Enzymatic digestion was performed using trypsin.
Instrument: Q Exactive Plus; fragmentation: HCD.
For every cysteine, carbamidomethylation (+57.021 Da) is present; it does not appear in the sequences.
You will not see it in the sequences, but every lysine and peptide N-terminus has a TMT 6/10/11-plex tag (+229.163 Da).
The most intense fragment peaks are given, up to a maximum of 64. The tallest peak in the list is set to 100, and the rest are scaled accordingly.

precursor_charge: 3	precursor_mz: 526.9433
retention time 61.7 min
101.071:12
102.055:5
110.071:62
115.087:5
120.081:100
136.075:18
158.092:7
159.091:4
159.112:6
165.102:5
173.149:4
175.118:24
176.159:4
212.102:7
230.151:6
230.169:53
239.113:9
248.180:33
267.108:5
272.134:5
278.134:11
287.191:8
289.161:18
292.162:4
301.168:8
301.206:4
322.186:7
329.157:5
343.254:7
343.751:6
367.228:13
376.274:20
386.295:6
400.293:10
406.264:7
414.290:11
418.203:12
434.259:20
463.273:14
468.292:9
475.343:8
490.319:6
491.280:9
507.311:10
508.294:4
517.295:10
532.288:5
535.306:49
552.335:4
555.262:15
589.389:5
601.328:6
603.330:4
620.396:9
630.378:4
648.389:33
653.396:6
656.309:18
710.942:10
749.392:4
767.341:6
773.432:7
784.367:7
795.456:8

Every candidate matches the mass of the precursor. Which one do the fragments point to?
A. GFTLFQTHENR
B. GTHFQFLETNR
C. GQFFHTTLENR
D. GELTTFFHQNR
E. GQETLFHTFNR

Candidate A: GFTLFQTHENR.

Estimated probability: 99%
Assignments:
imm. F 120.081
imm. H 110.071
intact tag 230.169
b3 535.306
b4 648.389
y1 175.118
b2 434.259
y5 656.309
y2 289.161
y4 555.262
y3 418.203
imm. Q 101.071
y4 2+ 278.134
a3 507.311
b3-H2O 517.295
internal TH 239.113
a4 620.396
b1 287.191
b5 795.456
y1-NH3 158.092
y6 784.367
a2 406.264
y6-NH3 767.341
y2-NH3 272.134
internal HE 267.108
imm. E 102.055
b4-H2O 630.378